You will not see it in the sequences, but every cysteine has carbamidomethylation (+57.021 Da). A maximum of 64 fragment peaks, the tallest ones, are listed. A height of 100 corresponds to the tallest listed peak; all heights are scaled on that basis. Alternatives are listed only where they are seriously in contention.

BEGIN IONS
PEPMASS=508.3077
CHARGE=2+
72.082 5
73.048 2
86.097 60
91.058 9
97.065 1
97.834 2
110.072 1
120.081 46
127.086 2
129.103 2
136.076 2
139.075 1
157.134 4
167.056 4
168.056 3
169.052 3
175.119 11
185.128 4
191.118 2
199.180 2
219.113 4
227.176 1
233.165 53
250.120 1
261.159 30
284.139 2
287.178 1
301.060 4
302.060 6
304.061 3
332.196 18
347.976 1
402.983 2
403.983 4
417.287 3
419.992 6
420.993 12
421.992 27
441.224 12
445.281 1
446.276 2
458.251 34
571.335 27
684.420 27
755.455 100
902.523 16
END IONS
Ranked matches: {"LFALLPWR": "99%"}
Modifications: none | Mass error: -0.6 ppm | Matched intensity: 81% | Bond coverage: 6 of 7 | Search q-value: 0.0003 | Stretches of unproven order: P6-W7
Peak labels: Imm-L/I at 86.097 | Imm-F at 120.081 | int AL-CO at 157.134 | y1 at 175.119 | int AL at 185.128 | int FA-CO at 191.118 | int LL-CO at 199.180 | int FA at 219.113 | int LL at 227.176 | a2 at 233.165 | b2 at 261.159 | int PW at 284.139 | b3 at 332.196 | a4 at 417.287 | y3-NH3 at 441.224 | b4 at 445.281 | y3 at 458.251 | y4 at 571.335 | y5 at 684.420 | y6 at 755.455 | y7 at 902.523

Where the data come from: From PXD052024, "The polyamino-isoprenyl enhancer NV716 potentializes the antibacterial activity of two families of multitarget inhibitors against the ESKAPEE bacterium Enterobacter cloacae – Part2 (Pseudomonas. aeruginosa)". organism=Pseudomonas aeruginosa BWHPSA046. Digestion of the proteins employed trypsin. Data acquired on Q Exactive Plus. Processing: isotope clusters collapsed and converted to charge 1; other peaks left as measured.